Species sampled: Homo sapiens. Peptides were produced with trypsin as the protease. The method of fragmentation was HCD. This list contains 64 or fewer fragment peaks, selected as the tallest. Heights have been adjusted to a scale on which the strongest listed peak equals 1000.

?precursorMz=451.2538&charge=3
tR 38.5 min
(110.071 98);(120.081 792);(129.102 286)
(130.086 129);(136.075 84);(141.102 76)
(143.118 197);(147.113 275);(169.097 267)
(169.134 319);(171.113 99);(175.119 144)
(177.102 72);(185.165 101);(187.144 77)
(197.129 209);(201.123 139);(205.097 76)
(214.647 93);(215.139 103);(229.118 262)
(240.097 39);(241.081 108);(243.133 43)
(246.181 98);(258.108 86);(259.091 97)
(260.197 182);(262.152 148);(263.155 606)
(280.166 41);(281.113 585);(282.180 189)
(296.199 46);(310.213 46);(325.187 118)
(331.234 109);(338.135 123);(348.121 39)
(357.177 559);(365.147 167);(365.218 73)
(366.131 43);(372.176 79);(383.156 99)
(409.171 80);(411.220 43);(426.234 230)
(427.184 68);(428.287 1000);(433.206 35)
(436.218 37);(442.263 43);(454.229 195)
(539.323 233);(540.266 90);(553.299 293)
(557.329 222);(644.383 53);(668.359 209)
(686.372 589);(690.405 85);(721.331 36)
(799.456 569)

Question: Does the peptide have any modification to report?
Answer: Negative.

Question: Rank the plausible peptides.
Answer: VEQPVIEEPALK, 0.99

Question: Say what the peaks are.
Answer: 147.113 [y1] | 260.197 [y2] | 331.234 [y3] | 428.287 [y4] | 214.647 [y4^2+] | 557.329 [y5] | 686.372 [y6] | 799.456 [y7] | 229.118 [b2] | 357.177 [b3] | 454.229 [b4] | 553.299 [b5] | 129.102 [y1-H2O] | 130.086 [y1-NH3] | 539.323 [y5-H2O] | 668.359 [y6-H2O] | 436.218 [b4-H2O] | 201.123 [a2] | 426.234 [a4] | 141.102 [internal-PA-CO] | 169.097 [internal-PA] | 169.134 [internal-PV-CO] | 197.129 [internal-PV] | 215.139 [internal-IE-CO] | 240.097 [internal-EQ-H2O] | 241.081 [internal-EE-H2O] | 243.133 [internal-IE] | 258.108 [internal-EQ] | 259.091 [internal-EE] | 282.180 [internal-PAL] | 310.213 [internal-PVI] | 325.187 [internal-QPV] | 372.176 [internal-IEE] | 427.184 [internal-EEPA]

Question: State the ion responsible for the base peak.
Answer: The signal at m/z 428.287 corresponds to y4, namely the last 4 residues (PALK), charge 1+.

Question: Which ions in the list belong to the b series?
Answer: b2, b3, b4 and b5.

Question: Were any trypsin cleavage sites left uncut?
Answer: No missed cleavages.

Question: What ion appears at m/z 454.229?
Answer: The ion at m/z 454.229 is b4, corresponding to the first 4 residues (VEQP), charge 1+.